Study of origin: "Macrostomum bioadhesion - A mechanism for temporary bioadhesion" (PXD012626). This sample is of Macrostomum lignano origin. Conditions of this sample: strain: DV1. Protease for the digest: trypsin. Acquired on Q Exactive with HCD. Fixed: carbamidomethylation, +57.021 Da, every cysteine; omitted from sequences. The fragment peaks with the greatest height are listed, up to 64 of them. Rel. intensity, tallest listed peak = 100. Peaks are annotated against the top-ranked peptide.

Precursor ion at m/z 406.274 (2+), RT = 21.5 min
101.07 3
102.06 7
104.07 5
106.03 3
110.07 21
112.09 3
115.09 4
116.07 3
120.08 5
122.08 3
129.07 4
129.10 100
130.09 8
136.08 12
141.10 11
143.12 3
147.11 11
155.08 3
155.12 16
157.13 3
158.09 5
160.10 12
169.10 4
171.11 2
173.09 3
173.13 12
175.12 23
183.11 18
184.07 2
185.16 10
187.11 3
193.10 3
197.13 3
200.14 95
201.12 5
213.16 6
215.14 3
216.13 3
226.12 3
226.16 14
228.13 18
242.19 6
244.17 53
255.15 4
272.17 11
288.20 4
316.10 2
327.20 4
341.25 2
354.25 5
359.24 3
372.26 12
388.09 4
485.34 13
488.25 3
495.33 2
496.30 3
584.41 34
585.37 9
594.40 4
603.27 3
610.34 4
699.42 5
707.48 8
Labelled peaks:
129.10  y1-H2O
130.09  y1-NH3
147.11  y1
200.14  a2
226.16  y2-H2O
228.13  b2
244.17  y2
327.20  b3
341.25  int VLK
372.26  y3
485.34  y4
584.41  y5
Call: NIVLKPK [0.98]
Backbone bonds with an ion: 5 of 6 | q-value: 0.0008 | Neutral mass: 810.533 Da